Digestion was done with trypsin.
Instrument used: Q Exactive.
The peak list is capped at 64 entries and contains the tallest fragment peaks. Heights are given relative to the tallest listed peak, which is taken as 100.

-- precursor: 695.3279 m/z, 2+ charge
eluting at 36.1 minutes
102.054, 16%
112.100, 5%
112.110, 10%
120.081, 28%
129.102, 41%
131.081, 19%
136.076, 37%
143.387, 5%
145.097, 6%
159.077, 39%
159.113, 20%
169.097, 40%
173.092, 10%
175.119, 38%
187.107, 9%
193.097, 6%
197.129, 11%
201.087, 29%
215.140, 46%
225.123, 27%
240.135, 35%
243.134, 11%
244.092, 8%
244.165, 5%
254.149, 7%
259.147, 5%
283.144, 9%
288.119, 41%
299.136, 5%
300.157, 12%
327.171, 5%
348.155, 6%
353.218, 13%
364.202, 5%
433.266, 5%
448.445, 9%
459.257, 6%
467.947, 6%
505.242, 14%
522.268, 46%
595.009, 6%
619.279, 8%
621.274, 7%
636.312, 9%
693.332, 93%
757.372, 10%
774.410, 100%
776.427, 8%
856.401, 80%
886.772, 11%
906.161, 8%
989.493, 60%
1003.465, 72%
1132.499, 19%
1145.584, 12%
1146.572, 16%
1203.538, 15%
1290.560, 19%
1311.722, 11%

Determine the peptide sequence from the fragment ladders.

Precursor (2+) at m/z 695.3279: neutral mass 1388.641 Da.

y ladder (C-terminus first), start = water + proton (19.018):
y1 175.119: +156.101 = R
y ion 522.268: +347.149 = an open gap
y ion 636.312: +114.044 = N
y ion 693.332: +57.020 = G
y ion 856.401: +163.069 = Y
y ion 1003.465: +147.064 = F
y ion 1132.499: +129.034 = E
y ion 1203.538: +71.039 = A
y ion 1290.560: +87.022 = S
From the last y ion up to MH+: 99.09 = V

Putting the steps together: VSAEFYGN[347.149 Da]R. This is not a full sequence.

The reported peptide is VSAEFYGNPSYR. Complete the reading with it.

PSY accounts for the 347.149 gap (calc. 347.148).
The peptide's calculated mass is 1388.636 Da.

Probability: 99%
Peak assignments:
| m/z | ion |
|---|---|
| 175.119 | y1 +R |
| 522.268 | y4 +PSY |
| 636.312 | y5 +N |
| 693.332 | y6 +G |
| 856.401 | y7 +Y |
| 1003.465 | y8 +F |
| 1132.499 | y9 +E |
| 1203.538 | y10 +A |
| 1290.560 | y11 +S |
| 187.107 | b2 +VS |
| 505.242 | y4-NH3 |
| 619.279 | y5-NH3 |
| 169.097 | b2-H2O |
| 240.135 | b3-H2O |
| 159.113 | a2 |
| 131.081 | internal SA-CO |
| 159.077 | internal SA |
| 173.092 | internal AE-CO |
| 201.087 | internal AE |
| 288.119 | internal SAE |
| 299.136 | internal NPS |
| 348.155 | internal AEF |
| 102.054 | imm. E |
| 120.081 | imm. F |
| 136.076 | imm. Y |